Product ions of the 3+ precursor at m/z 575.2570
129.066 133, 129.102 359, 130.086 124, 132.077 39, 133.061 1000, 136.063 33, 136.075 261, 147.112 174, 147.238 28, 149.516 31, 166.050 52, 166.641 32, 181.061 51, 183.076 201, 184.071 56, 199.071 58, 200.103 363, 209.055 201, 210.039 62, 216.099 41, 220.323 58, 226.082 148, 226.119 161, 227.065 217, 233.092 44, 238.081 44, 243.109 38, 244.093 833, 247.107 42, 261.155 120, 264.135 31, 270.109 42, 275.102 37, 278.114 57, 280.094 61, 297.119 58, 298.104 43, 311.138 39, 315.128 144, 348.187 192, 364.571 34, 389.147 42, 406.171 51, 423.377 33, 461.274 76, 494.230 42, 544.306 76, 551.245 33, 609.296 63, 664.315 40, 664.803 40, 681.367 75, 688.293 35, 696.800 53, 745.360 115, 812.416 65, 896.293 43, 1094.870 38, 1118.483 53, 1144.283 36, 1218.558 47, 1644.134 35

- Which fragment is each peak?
  147.112 y1 +K | 261.155 y2 +N | 348.187 y3 +S | 461.274 y4 +L | 745.360 y6 +HM(ox) | 244.093 b2 +DQ | 315.128 b3 +A | 129.102 y1-H2O | 130.086 y1-NH3 | 544.306 y5-CH4SO | 681.367 y6-CH4SO | 812.416 y7-CH4SO | 494.230 y8-NH3²⁺ | 551.245 y9-NH3²⁺ | 696.800 y11-NH3²⁺ | 226.082 b2-H2O | 227.065 b2-NH3 | 297.119 b3-H2O | 298.104 b3-NH3 | 216.099 a2 | 406.171 internal-QYN | 136.075 imm(Y)

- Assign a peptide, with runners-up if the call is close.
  {"DQAQYNQMHM(ox)LSNK": "90%", "DQAQYNQM(ox)HMLSNK": "5%"}
Too few site-determining ions to place the modification firmly.

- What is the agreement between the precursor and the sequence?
  Calculated m/z 575.2557 implies an error of +2.2 ppm.

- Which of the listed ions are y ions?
  y1, y2, y3, y4 and y6.

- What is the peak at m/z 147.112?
  The ion y1 gives the peak at m/z 147.112; it corresponds to the last residue (K), charge 1+.